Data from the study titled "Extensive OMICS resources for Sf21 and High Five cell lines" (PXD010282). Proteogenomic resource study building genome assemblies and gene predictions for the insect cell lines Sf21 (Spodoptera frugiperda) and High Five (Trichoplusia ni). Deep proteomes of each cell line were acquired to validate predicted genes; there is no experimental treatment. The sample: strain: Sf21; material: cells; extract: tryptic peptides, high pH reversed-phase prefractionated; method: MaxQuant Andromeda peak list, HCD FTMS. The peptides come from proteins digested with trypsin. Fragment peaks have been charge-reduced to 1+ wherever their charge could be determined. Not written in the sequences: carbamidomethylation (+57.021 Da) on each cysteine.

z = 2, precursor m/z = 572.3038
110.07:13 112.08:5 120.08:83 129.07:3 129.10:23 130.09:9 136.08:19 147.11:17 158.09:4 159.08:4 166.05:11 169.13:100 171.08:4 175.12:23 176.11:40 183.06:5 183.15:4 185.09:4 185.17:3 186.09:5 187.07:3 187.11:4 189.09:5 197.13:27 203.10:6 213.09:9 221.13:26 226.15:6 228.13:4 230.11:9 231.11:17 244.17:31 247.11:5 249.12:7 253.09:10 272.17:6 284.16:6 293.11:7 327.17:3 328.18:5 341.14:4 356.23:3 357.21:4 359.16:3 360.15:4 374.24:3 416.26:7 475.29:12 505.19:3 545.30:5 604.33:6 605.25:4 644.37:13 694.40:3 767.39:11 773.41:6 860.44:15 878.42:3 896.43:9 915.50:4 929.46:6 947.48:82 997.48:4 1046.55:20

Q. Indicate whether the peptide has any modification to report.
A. No, nothing to report.

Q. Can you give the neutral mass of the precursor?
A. 1142.593 Da, which is the difference m/z − 1.00728 multiplied by 2.

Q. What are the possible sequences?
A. PVSSEVEQIR
Estimated probability: 0.99
Runners-up: none in contention

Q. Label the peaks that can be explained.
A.
158.09	y(1)-NH3
169.13	a(2)
175.12	y(1)
197.13	b(2)
284.16	b(3)
416.26	y(3)
545.30	y(4)
644.37	y(5)
773.41	y(6)
860.44	y(7)
929.46	y(8)-H2O
947.48	y(8)
1046.55	y(9)

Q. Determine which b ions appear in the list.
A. b2 and b3.

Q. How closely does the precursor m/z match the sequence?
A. Calc. m/z 572.3039, error -0.1 ppm.